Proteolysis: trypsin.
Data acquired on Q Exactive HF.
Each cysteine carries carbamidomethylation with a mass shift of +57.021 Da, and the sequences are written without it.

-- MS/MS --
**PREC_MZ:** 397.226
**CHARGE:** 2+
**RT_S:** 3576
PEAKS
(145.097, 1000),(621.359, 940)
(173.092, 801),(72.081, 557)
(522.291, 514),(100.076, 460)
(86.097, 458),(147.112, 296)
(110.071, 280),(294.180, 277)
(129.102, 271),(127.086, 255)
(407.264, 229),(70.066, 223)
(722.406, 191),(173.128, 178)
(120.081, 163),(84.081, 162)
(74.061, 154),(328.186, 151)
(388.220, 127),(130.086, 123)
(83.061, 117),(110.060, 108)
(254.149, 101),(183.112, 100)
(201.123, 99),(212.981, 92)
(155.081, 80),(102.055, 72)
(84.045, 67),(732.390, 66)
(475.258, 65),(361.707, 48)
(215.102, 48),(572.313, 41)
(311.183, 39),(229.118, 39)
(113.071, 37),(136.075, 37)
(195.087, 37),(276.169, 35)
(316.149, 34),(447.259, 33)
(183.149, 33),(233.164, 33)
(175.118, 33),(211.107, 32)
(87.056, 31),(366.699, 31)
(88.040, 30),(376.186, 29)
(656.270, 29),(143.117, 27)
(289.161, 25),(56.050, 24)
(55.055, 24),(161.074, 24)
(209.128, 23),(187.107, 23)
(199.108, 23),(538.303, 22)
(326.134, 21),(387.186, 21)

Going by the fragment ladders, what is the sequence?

Since the precursor at m/z 397.226 has charge 2+, its neutral mass is 792.437 Da.

Starting from water plus a proton (19.018), the y series reads from the C-terminus:
y1 147.112: +128.094 = K
y2 294.180: +147.068 = F
y3 407.264: +113.084 = L/I
y4 522.291: +115.027 = D
y5 621.359: +99.068 = V
y6 722.406: +101.047 = T
From the last y ion up to MH+: 71.04 = A

b-ion ladder, read starting at the N-terminus, from a single proton (1.007):
b2 173.092: +172.085 = maybe A + T; order not shown
b4 387.186: +214.094 = maybe D + V; order not shown
From: last b ion; to: whole peptide (MH+ - H2O); difference: 388.25 = residues not identified by this step

Answer: the peptide is ATVDLFK, with calculated mass 792.438 Da. The mass differences alone cannot distinguish L from I.

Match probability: 0.99
Fragment annotation: 145.097: a2 | 621.359: y5 | 173.092: b2 | 72.081: imm V | 522.291: y4 | 86.097: imm L/I | 147.112: y1 | 294.180: y2 | 129.102: y1-H2O | 407.264: y3 | 722.406: y6 | 173.128: internal TV-CO | 120.081: imm F | 84.081: imm K-NH3 | 74.061: imm T | 328.186: internal VDL | 388.220: prec-H2O²⁺ | 130.086: y1-NH3 | 254.149: b3-H2O | 183.112: internal TV-H2O | 201.123: internal TV | 155.081: b2-H2O | 361.707: y6²⁺ | 215.102: internal VD | 311.183: y5²⁺ | 229.118: internal DL | 276.169: y2-H2O | 316.149: internal TVD | 88.040: imm D | 376.186: internal DLF | 187.107: internal VD-CO | 387.186: b4